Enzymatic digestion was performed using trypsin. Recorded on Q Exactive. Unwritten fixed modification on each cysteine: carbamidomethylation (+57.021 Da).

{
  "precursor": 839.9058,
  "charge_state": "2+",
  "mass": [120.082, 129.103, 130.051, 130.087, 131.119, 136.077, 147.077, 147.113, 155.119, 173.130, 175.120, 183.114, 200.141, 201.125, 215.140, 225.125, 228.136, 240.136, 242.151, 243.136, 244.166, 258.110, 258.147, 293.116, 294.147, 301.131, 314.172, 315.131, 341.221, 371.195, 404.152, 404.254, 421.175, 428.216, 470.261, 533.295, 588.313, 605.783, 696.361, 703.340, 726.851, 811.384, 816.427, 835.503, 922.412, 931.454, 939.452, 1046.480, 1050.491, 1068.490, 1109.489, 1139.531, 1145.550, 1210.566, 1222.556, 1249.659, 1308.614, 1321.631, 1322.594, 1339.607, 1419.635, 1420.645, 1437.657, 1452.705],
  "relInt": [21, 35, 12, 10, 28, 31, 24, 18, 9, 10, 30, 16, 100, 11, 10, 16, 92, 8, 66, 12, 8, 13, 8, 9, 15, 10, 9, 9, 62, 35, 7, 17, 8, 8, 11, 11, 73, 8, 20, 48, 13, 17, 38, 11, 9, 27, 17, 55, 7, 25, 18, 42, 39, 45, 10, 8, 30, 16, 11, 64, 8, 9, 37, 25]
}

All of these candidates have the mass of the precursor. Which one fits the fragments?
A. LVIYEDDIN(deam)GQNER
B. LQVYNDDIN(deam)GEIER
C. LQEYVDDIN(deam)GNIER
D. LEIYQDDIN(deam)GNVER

Answer: C

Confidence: firm, 99%
Fragment matches:
- 136.077: imm(Y)
- 175.120: y1
- 225.125: b2-NH3
- 242.151: b2
- 371.195: b3
- 421.175: QEY internal
- 588.313: y5
- 703.340: y6
- 816.427: y7
- 931.454: y8
- 1046.480: y9
- 1145.550: y10
- 1308.614: y11
- 1419.635: y12-H2O
- 1420.645: y12-H2O isotope
- 1437.657: y12